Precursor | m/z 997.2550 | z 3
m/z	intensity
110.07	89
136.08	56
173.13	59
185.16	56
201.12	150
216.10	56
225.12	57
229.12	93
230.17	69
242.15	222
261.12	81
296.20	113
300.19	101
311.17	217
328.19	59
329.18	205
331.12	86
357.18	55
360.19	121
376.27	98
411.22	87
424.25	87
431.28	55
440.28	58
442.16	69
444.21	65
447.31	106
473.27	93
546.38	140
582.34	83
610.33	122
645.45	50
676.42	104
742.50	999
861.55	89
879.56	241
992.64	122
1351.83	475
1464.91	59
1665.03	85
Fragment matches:
  376.27 y1 +K(tmt)
  447.31 y2 +A
  546.38 y3 +V
  645.45 y4 +V
  742.50 y5 +P
  879.56 y6 +H
  440.28 y6(2+)
  992.64 y7 +L
  1351.83 y10 +PYV
  676.42 y10(2+)
  1464.91 y11 +L
  1665.03 y13 +SL
  242.15 b2 +LQ
  329.18 b3 +S
  225.12 b2-NH3
  311.17 b3-H2O
  424.25 b4-H2O
  173.13 internal-SL-CO
  201.12 internal-SL
  216.10 internal-QS
  229.12 internal-VE
  261.12 internal-PY
  296.20 internal-PVV
  300.19 internal-SLV
  328.19 internal-DLV
  331.12 internal-SQD
  357.18 internal-QDL
  360.19 internal-PYV
  444.21 internal-VESQ
  473.27 internal-LPYV
  610.33 internal-PYVLH
  110.07 imm. H
  136.08 imm. Y
  230.17 tag ion
Assignment: LQSLVESQDLVISLLPYVLHPVVAK(tmt)
Estimated probability: 99%
Mods: a TMT 6/10/11-plex tag on K25
Molecular formula: C137[13C]4H234N31[15N]O38
Order taken from the database: L1-Q2, L4-I12, S13-L14, P16-V18

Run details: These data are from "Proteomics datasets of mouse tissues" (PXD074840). Sample from Mus musculus. Tissue-resolved proteome and N-glycoproteome atlas of adult male and female C57BL/6N mice across many tissues. Each tissue was analysed as a TMT 11-plex set of five males and five females plus a pooled reference. enzyme=trypsin. Peptides were fragmented with HCD and the spectra were recorded on Orbitrap Exploris 240.